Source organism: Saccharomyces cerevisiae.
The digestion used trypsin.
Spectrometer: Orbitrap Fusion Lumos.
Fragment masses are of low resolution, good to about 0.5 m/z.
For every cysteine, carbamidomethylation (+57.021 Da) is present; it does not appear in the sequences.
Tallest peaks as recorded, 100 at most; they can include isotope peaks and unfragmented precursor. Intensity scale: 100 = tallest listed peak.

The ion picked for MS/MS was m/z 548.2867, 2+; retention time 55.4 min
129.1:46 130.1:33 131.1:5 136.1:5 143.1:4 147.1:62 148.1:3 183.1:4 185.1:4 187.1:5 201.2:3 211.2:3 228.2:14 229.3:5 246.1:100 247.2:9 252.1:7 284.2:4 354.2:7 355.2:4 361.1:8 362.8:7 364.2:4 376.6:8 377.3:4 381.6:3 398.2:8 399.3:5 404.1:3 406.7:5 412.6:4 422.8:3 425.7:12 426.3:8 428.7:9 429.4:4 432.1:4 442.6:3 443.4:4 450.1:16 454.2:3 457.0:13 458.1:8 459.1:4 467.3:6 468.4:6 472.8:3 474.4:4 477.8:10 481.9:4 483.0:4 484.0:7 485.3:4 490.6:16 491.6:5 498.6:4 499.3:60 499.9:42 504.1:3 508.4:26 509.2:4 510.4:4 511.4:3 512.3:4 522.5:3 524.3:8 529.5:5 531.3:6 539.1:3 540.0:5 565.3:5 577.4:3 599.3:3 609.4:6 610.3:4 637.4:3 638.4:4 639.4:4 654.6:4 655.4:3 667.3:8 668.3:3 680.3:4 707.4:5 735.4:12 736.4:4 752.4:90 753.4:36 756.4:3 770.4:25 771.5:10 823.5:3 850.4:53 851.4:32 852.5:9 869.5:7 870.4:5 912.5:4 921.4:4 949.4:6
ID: LQRS[Phospho]GIDVK (99%)
Mods: phosphorylation on S4 | Elemental formula: C43H79N14O17P | Theoretical neutral mass: 1094.5485 Da | Bond coverage: 5 of 8 | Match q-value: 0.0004 | From protein: Vacuolar protein 8 (VAC8, P39968) | Species: Saccharomyces cerevisiae | Measured neutral mass: 1094.559 Da
Fragment ions:
246.1  y2
752.4  b7-H3PO4
147.1  y1
499.3  p-H3PO4²⁺
850.4  b7
129.1  y1-H2O
753.4  b7-H3PO4 13C
851.4  b7 13C
228.2  y2-H2O
425.7  b7²⁺
735.4  b6
361.1  y3
524.3  b5-H3PO4
376.6  b7-H3PO4²⁺
398.2  b3
467.3  b4-H3PO4
949.4  b8
531.3  y5
565.3  b4
736.4  b6 13C
680.3  y6-H2O
637.4  b6-H3PO4
756.4  y7-H3PO4